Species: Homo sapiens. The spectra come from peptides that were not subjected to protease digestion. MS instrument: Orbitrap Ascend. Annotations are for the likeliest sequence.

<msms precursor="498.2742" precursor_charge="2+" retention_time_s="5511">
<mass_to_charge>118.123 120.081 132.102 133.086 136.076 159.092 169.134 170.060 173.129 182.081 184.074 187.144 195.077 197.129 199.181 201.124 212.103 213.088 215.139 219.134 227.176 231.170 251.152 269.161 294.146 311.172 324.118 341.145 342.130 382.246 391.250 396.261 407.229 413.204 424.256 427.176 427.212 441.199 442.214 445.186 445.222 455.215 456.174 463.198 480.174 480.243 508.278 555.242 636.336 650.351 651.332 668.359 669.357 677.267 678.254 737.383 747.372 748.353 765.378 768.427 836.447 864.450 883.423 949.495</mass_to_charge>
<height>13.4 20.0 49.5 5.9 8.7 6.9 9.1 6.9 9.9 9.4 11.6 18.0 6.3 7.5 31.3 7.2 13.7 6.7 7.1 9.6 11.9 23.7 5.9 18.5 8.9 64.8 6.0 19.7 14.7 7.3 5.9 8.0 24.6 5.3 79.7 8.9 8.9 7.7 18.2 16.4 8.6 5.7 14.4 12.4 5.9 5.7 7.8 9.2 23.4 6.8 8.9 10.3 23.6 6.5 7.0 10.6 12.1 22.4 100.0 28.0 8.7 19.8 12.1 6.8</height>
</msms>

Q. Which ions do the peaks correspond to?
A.
- y1 +L, 132.102
- y2 +V, 231.170
- b2 +NP, 212.103
- b3 +V, 311.172
- b4 +L, 424.256
- b6 +PD, 636.336
- b7 +E, 765.378
- b8 +V, 864.450
- b2-17, 195.077
- b3-17, 294.146
- b4-17, 407.229
- b7-18, 747.372
- b7-17, 748.353
- a4, 396.261
- a7, 737.383
- a8, 836.447
- internal-PV-28, 169.134
- internal-PV, 197.129
- internal-PD, 213.088
- internal-PDE-18, 324.118
- internal-PDE, 342.130
- internal-PDEV, 441.199
- internal-LPDE, 455.215
- internal-PVLPDE, 651.332

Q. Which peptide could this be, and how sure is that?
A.
1. NPVLPDEVL (prob. 99%)

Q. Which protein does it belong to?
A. General transcription and DNA repair factor IIH helicase subunit XPD (ERCC2, P18074), residues 307 to 315.

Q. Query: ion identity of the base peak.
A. The peak at m/z 765.378 is the ion b7, which here means the first 7 residues (NPVLPDE), charge 1+.

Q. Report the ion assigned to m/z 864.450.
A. At m/z 864.450 the ion is b8, which denotes the first 8 residues (NPVLPDEV), charge 1+.

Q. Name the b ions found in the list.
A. b2, b3, b4, b6, b7 and b8.